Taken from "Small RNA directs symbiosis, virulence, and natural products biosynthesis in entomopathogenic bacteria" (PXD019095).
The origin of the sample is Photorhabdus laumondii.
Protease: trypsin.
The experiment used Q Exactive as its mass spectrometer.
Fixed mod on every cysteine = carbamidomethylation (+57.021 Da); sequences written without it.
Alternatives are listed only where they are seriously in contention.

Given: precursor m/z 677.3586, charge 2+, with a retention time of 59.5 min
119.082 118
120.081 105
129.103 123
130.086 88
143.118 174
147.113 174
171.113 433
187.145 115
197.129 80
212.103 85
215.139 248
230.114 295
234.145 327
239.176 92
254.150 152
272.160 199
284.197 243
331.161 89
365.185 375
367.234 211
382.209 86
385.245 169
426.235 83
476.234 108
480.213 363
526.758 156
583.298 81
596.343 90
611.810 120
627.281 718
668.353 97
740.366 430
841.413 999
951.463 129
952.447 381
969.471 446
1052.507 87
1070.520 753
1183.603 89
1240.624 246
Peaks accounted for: 147.113 [y1 +K], 234.145 [y2 +S], 365.185 [y3 +M], 480.213 [y4 +D], 627.281 [y5 +F], 740.366 [y6 +I], 841.413 [y7 +T], 969.471 [y8 +Q], 1070.520 [y9 +T], 1183.603 [y10 +L], 1240.624 [y11 +G], 171.113 [b2 +LG], 284.197 [b3 +L], 385.245 [b4 +T], 129.103 [y1-H2O], 130.086 [y1-NH3], 951.463 [y8-H2O], 952.447 [y8-NH3], 476.234 [y8-H2O^2], 1052.507 [y9-H2O], 526.758 [y9-H2O^2], 583.298 [y10-H2O^2], 611.810 [y11-H2O^2], 367.234 [b4-H2O], 596.343 [b6-H2O], 143.118 [a2], 668.353 [p-H2O^2], 187.145 [int. LT-CO], 197.129 [int. LT-H2O], 212.103 [int. TQ-H2O], 215.139 [int. LT], 230.114 [int. TQ], 254.150 [int. GLT-H2O], 272.160 [int. GLT], 331.161 [int. TQT], 120.081 [F immonium]
Possible identities:
1. LGLTQTIFDMSK 99%
PTMs: none
Elemental formula: C60H100N14O19S
Calculated monoisotopic mass: 1352.7010 Da
Explained intensity: 96%
Bond coverage: 11 of 11
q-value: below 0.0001
Source protein: Outer membrane protein TolC (tolC, A0A6L9JMY8)
Protein positions: 91-102
Taxon: Photorhabdus laumondii
Residues whose order the peaks leave open: none